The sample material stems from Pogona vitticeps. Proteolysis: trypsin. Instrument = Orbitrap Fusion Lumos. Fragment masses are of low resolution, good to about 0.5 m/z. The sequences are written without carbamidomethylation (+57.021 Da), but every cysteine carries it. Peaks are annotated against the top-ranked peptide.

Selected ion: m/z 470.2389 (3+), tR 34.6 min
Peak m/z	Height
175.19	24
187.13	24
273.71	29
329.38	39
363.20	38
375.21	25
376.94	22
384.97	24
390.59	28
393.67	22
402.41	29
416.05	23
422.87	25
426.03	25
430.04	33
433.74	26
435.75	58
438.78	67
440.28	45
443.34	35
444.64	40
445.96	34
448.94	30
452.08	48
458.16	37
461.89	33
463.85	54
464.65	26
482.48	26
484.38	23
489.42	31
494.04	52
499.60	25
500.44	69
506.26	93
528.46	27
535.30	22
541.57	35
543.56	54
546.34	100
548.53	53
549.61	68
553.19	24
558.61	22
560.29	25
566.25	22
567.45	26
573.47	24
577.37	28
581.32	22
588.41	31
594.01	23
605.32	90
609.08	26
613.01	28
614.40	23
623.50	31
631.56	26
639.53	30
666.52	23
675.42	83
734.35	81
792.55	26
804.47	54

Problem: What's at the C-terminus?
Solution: Arginine, i.e. R.

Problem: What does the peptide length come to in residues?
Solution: Residue count: 12.

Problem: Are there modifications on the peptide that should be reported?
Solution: No, none.

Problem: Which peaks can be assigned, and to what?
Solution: 175.19 (y1 +R) | 402.41 (y3 +VK) | 489.42 (y4 +S) | 546.34 (y5 +G) | 273.71 (y5++) | 675.42 (y6 +E) | 804.47 (y7 +E) | 375.21 (b3 +RMS) | 506.26 (b4 +M) | 605.32 (b5 +V) | 734.35 (b6 +E) | 577.37 (a5)

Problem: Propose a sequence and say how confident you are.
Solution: RMSMVEEGSVKR (near certain)